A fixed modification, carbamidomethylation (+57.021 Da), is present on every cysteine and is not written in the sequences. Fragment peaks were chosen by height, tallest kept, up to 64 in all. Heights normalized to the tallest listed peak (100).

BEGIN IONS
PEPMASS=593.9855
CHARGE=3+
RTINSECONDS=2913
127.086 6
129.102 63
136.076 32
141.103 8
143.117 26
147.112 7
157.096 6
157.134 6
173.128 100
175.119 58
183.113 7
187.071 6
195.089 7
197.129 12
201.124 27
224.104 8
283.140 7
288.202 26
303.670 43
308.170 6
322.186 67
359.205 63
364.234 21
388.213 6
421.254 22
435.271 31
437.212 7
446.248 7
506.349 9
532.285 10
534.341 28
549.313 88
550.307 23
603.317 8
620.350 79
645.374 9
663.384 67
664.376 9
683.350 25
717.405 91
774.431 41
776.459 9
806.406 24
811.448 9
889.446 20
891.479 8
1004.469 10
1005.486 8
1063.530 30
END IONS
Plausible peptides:
1. LLHGVE[Methyl]LDDGPANFLR [0.65]
2. none of these [0.35]
Observed mass: 1778.935 Da
Annotation: 129.10 -> GV-CO internal, 157.10 -> GV internal, 175.12 -> y1, 195.09 -> HG internal, 283.14 -> PAN internal, 288.20 -> y2, 308.17 -> LHG internal, 359.21 -> y6^2, 364.23 -> b3, 421.25 -> b4, 435.27 -> y3, 437.21 -> HGVE[Methyl] internal, 446.25 -> b8^2, 532.29 -> b10^2, 549.31 -> y4, 603.32 -> y5-NH3, 620.35 -> y5, 645.37 -> b6-H2O, 663.38 -> b6, 717.41 -> y6, 774.43 -> y7, 776.46 -> b7, 889.45 -> y8, 891.48 -> b8, 1004.47 -> y9, 1063.53 -> b10

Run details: The sample material stems from Burkholderia sp. H5.7(2011). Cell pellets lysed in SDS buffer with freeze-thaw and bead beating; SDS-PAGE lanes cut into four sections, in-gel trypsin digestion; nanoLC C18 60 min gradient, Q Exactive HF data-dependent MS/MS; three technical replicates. Proteolysis was carried out with trypsin.